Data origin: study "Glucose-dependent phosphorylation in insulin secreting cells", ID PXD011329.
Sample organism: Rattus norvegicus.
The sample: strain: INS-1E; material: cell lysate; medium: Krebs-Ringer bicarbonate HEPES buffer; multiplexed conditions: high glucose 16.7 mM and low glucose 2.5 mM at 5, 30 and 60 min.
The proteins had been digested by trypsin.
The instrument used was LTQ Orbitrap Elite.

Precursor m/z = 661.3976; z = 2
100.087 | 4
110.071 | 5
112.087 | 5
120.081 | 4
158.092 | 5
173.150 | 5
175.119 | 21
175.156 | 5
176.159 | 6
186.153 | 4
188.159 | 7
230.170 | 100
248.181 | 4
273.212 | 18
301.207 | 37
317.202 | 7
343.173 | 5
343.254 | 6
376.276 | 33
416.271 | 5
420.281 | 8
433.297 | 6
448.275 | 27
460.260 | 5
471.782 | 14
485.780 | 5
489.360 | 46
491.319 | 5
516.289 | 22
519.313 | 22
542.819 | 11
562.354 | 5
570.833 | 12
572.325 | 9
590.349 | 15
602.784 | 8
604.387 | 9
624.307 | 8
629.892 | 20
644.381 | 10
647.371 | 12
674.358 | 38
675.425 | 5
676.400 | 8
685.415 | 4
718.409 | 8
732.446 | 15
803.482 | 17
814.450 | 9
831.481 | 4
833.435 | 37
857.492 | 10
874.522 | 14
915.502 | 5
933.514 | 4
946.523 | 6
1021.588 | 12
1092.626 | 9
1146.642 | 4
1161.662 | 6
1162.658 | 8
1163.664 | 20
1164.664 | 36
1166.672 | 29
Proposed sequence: [+229.1629]-AFAAGADIK[+229.1629]
Match confidence: high, 99%
Modified residues: a TMT 6/10/11-plex tag on the N-terminus and a TMT 6/10/11-plex tag on K9
Chemical formula: C55[13C]8H102N12[15N]2O16
Calculated monoisotopic mass: 1320.7807 Da
Error: -0.1 ppm
Matched intensity: 53%
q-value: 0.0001
Species: Rattus norvegicus
Peak annotations: 120.081 = F immonium, 230.170 = whole tag, 273.212 = a1, 301.207 = b1, 376.276 = y1, 420.281 = a2, 448.275 = b2, 489.360 = y2, 491.319 = a3, 519.313 = b3, 562.354 = a4, 590.349 = b4, 604.387 = y3, 647.371 = b5, 675.425 = y4, 718.409 = b6, 732.446 = y5, 803.482 = y6, 833.435 = b7, 857.492 = y7-17, 874.522 = y7, 946.523 = b8, 1021.588 = y8